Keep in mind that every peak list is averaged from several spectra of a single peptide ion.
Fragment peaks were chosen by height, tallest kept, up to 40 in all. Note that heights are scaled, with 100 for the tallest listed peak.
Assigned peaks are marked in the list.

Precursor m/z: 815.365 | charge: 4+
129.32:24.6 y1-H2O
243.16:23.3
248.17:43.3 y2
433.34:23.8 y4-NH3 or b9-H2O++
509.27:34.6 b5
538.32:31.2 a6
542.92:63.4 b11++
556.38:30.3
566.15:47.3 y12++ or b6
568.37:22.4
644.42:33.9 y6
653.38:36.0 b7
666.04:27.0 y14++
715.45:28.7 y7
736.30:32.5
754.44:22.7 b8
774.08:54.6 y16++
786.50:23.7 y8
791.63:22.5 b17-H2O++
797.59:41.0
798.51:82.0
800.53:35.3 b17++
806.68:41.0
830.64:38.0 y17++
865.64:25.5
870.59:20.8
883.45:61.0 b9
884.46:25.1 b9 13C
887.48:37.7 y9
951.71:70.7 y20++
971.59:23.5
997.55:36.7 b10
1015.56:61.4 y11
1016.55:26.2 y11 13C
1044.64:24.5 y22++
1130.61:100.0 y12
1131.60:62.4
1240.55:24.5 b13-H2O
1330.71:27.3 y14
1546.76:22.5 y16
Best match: HNEGAGSTENSSSVGNALSESLN[Deamidated]GATAAGHSDTK
Probability correct: 99%
Chemical formula: C128H204N42O58; Monoisotopic mass: 3257.4305 Da

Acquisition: The specimen is from Zea mays. Precursor fragmentation: HCD. Fragments were measured at unit resolution, so match them within 0.5 m/z.